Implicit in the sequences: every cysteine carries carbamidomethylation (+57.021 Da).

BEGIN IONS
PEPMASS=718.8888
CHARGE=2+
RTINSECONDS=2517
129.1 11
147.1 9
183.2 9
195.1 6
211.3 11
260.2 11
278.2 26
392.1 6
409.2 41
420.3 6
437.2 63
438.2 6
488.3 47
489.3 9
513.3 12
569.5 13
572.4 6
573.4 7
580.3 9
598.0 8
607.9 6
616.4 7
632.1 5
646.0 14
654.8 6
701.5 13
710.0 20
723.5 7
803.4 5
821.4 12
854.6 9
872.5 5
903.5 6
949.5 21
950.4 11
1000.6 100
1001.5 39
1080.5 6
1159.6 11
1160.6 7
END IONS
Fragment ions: 1000.6 is y9+, 437.2 is b5+, 488.3 is y4+, 409.2 is a5+ or y7++, 1001.5 is y9+ iso1, 278.2 is y2+, 949.5 is b10+, 710.0 is precursor-H2O++, 646.0 is b13++, 569.5 is y10++, 821.4 is b9+, 129.1 is y1-H2O+, 1159.6 is b12+, 260.2 is y2-H2O+, 950.4 is b10+ iso1, 489.3 is y4+ iso1, 580.3 is b12++, 147.1 is y1+, 598.0 is y11++, 1160.6 is b12+ iso1, 616.4 is y5+, 438.2 is b5+ iso1, 420.3 is b5-NH3+, 903.5 is y8+, 803.4 is b9-H2O+
ID: GNAGHPSSLKPIMK (confidence 99%)
Modified residues: none | Molecular formula: C62H105N19O18S | Calculated monoisotopic mass: 1435.7606 Da | Matched intensity: 82% | Bond coverage: 8 of 13 | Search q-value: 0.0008 | Precursor neutral mass: 1435.763 Da | Specificity: one end was not made by the enzyme

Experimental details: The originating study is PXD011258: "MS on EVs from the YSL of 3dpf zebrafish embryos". Source species: Danio rerio. Proteins were subjected to digestion with trypsin. Data were collected with HCD fragmentation on LTQ Orbitrap. Expect fragment mass errors of up to 0.5 m/z.